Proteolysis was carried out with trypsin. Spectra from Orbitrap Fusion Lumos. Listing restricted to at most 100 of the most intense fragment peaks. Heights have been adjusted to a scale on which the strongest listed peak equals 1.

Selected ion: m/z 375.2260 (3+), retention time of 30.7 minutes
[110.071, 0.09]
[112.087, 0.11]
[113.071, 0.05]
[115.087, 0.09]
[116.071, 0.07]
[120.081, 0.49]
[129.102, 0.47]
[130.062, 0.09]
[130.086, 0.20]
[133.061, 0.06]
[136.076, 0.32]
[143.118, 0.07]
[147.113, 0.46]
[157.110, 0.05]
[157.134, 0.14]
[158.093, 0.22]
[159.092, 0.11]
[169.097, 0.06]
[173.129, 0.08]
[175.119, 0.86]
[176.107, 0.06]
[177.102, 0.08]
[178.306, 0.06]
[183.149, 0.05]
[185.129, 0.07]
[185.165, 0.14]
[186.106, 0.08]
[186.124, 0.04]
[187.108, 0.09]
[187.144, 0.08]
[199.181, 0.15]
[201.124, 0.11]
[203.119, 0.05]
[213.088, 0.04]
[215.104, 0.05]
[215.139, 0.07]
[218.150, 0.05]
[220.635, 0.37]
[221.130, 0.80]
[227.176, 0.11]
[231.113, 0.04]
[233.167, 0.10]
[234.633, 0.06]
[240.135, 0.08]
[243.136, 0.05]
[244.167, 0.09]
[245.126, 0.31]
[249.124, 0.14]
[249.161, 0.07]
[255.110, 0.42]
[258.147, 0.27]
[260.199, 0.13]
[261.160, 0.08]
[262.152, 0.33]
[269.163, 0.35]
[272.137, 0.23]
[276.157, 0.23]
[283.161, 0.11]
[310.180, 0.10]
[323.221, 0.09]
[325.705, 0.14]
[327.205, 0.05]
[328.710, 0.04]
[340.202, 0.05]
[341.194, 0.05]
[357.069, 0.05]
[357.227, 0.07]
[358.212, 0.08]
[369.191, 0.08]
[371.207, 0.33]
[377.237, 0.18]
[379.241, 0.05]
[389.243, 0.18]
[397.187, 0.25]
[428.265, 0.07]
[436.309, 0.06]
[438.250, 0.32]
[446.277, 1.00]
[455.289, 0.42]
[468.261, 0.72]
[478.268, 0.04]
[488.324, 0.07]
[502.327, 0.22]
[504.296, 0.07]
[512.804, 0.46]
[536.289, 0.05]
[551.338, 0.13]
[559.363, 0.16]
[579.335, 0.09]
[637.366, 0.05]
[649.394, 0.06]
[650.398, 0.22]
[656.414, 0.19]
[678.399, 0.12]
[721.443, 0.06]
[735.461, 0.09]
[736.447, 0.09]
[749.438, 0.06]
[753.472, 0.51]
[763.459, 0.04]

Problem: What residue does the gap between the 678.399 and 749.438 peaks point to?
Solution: For a gap of 71.039, the match is alanine (A), with residue mass 71.037.

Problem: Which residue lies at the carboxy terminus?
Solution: R, that is, arginine.

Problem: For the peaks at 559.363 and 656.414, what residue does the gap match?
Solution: Between the peaks lies a gap of 97.051, matching proline (P), for which the residue mass is 97.053.

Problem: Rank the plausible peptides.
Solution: VN[Deamidated]RPPLALSR - 99%

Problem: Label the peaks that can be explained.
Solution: {"175.119": "y1", "262.152": "y2", "446.277": "y4", "559.363": "y5", "656.414": "y6", "328.710": "y6^2", "753.472": "y7", "377.237": "y7^2", "455.289": "y8^2", "512.804": "y9^2", "215.104": "b2", "371.207": "b3", "186.106": "b3^2", "468.261": "b4", "234.633": "b4^2", "283.161": "b5^2", "678.399": "b6", "749.438": "b7", "157.110": "y1-18", "158.093": "y1-17", "245.126": "y2-17", "357.227": "y3-18", "358.212": "y3-17", "428.265": "y4-18", "735.461": "y7-18", "736.447": "y7-17", "504.296": "y9-17^2", "177.102": "b3-18^2", "187.108": "a2", "721.443": "a7", "157.134": "int LA-28", "173.129": "int LS-28", "185.129": "int LA", "201.124": "int LS", "272.137": "int N[Deamidated]R", "369.191": "int N[Deamidated]RP", "112.087": "Imm-R-17"}

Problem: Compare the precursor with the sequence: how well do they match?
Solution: Calculation gives m/z 375.2243, hence an error of +4.6 ppm.

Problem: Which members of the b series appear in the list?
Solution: b2, b3, b4, b5, b6 and b7.